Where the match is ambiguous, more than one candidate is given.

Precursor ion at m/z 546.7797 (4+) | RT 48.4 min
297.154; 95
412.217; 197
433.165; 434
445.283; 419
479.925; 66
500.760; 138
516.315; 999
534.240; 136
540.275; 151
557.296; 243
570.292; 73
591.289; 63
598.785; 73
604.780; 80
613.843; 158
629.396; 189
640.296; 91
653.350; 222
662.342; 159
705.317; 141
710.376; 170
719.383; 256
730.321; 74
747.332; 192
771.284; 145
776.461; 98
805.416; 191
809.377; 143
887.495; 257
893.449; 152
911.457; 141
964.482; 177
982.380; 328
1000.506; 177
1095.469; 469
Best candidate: ISNPYGDPNILAEFIAGQLK plus an aluminium ion in place of three protons (+23.958 Da), site not determined, good
Source protein: Small ribosomal subunit protein uS3c (rps3, P56798); Residues: 117-136; Protein's organism: Arabidopsis thaliana; Precursor neutral mass: 2183.090 Da
Peak labels:
| m/z | ion |
|---|---|
| 516.315 | y5 |
| 445.283 | y4 |
| 719.383 | y13 2+ |
| 557.296 | y10 2+ |
| 412.217 | b4 |
| 747.332 | b7 |
| 805.416 | y15 2+ |
| 629.396 | y6 |
| 1000.506 | y9 |
| 710.376 | y13-H2O 2+ |
| 662.342 | y12-NH3 2+ |
| 613.843 | y11 2+ |
| 911.457 | y8-H2O |
| 500.760 | y9 2+ |
| 776.461 | y7 |
| 297.154 | b3-H2O |

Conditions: In terms of species, the sample is from Arabidopsis thaliana. Experimental condition: strain: Col-0; time: 2.5 weeks growth; medium: soil, 16 hour photoperiod. The digestion used trypsin. The measurements were made on Q Exactive.